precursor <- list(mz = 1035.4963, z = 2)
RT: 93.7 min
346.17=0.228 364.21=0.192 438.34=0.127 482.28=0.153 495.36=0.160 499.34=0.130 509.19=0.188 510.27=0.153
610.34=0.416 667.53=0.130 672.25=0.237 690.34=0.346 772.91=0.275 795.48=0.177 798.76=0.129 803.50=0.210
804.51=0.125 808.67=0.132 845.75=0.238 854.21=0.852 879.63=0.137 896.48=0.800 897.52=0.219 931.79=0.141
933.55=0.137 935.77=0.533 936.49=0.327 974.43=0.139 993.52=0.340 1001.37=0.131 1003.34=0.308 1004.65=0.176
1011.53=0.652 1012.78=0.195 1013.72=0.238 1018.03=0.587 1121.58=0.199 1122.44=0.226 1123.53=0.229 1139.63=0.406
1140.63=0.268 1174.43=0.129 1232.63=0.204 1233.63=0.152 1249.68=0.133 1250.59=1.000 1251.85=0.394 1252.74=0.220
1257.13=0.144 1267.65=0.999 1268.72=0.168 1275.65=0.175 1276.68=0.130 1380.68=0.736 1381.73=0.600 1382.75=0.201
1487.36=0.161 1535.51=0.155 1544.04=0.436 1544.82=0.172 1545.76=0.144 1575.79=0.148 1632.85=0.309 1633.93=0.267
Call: SLYYYIQQDTK(+57.02)GDYQK [55%]; else SLYYYIQQDTKGD(+57.02)YQK [15%]
Marked peaks for the first candidate: y3 (438.34); y5 (610.34); y6 (795.48); y7 (896.48); y8 (1011.53); y9 (1139.63); y10 (1267.65); y11 (1380.68); y13^2 (854.21); y14^2 (935.77); b3 (364.21); b5 (690.34); b6 (803.50); b10 (1275.65); b13 (1632.85); y9-H2O (1121.58); y10-NH3 (1250.59); b3-H2O (346.17); a4 (499.34); b6 isotope (804.51); y7 isotope (897.52); y9 isotope (1140.63); y10 isotope (1268.72); b10 isotope (1276.68); y11 isotope (1381.73); b13 isotope (1633.93)

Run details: Biological source: Canis lupus familiaris. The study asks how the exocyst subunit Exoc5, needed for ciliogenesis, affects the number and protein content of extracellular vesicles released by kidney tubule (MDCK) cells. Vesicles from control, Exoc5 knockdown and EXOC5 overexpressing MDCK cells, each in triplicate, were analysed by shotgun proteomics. Protease for the digest: trypsin. Instrument: LTQ Orbitrap Elite. Fragment m/z values are accurate only to about 0.5.